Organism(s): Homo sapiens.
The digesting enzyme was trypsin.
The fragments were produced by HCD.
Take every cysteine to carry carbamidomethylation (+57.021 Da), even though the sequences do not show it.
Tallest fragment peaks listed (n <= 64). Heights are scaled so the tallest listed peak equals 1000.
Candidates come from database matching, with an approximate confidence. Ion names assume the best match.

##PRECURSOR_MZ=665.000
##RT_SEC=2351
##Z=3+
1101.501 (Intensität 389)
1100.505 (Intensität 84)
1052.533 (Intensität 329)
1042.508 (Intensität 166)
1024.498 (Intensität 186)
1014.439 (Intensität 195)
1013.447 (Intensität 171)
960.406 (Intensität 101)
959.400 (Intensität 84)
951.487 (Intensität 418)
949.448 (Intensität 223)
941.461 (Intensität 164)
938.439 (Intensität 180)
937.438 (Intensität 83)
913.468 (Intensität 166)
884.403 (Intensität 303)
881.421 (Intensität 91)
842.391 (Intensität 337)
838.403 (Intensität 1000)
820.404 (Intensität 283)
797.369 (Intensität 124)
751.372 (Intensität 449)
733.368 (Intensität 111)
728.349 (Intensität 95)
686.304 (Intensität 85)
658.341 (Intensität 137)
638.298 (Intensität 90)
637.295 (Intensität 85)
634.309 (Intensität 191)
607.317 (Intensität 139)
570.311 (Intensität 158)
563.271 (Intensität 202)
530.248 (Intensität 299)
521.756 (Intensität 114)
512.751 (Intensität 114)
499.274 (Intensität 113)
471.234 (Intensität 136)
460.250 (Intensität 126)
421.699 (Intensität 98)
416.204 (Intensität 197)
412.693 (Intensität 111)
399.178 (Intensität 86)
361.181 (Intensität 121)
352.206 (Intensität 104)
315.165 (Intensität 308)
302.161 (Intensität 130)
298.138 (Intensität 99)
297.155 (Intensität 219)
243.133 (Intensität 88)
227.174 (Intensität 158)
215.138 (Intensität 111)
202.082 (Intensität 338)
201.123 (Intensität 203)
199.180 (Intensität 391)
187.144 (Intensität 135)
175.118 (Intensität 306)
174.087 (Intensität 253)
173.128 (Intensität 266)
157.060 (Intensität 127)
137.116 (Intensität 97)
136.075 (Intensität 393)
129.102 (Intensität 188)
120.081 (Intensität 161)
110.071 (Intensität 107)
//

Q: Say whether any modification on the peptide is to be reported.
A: No, none to report.

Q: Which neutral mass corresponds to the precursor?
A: It comes to 1991.978 Da, via (m/z − 1.00728) × 3.

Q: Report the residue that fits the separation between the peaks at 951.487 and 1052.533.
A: The gap is 101.046, which matches threonine (T), residue mass 101.048.

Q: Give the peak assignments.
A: 175.118 (y1) | 361.181 (y3) | 460.250 (y4) | 607.317 (y5) | 751.372 (y7) | 838.403 (y8) | 951.487 (y9) | 1052.533 (y10) | 530.248 (b4) | 728.349 (b6) | 842.391 (b7) | 421.699 (b7(2+)) | 941.461 (b8) | 471.234 (b8(2+)) | 1042.508 (b9) | 521.756 (b9(2+)) | 412.693 (b7-H2O(2+)) | 1024.498 (b9-H2O) | 512.751 (b9-H2O(2+)) | 913.468 (a8) | 173.128 (int. VT-CO) | 187.144 (int. TL-CO) | 201.123 (int. VT) | 215.138 (int. TL) | 297.155 (int. TNV-H2O) | 315.165 (int. TNV) | 120.081 (immonium F)

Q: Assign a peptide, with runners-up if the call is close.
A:
- MRNQPTNVTLSSGFVADR	0.99